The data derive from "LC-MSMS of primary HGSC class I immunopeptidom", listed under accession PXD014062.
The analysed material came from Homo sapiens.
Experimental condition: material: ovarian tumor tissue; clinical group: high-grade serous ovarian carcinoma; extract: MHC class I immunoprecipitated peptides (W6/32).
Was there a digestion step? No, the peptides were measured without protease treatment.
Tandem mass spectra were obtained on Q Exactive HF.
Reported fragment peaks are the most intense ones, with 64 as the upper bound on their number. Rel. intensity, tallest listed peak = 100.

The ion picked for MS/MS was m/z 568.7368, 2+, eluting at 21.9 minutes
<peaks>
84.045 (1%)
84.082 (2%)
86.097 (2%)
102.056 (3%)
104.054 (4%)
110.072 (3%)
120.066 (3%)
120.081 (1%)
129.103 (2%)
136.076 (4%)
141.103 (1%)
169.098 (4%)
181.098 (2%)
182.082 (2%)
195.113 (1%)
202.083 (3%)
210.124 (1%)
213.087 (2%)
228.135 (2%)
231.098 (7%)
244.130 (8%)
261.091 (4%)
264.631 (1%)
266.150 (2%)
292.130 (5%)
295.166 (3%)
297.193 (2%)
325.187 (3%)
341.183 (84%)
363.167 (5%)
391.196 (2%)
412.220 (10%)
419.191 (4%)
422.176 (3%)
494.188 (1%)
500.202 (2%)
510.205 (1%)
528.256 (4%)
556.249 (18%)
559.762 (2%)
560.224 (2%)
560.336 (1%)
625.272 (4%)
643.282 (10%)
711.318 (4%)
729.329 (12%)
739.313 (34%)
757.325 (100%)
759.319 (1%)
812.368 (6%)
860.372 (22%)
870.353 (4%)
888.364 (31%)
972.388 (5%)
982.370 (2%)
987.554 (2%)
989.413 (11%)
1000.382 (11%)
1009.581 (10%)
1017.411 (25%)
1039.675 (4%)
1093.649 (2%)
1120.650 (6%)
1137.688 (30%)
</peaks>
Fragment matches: 120.066: y(1), 494.188: y(4), 419.191: b(3), 556.249: b(4), 643.282: b(5), 757.325: b(6), 888.364: b(7), 1017.411: b(8), 102.056: y(1)-H2O, 231.098: y(2)-H2O, 625.272: b(5)-H2O, 739.313: b(6)-H2O, 870.353: b(7)-H2O, 1000.382: b(8)-NH3, 500.202: b(8)-H2O(2+), 391.196: a(3), 528.256: a(4), 729.329: a(6), 860.372: a(7), 989.413: a(8), 560.224: prec-NH3(2+), 202.083: SN internal, 261.091: ME internal, 84.045: imm(E-H2O), 104.054: imm(M), 110.072: imm(H)
Proposed peptides: {"RMMHSNMET": 0.99}
Chemical formula: C43H73N15O15S3 | Theoretical neutral mass: 1135.4573 Da | Precursor error: +1.6 ppm | Intensity explained: 59% | Cleavages seen: 6 of 8 | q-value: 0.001 | Protein: Protein diaphanous homolog 1 (DIAPH1, O60610)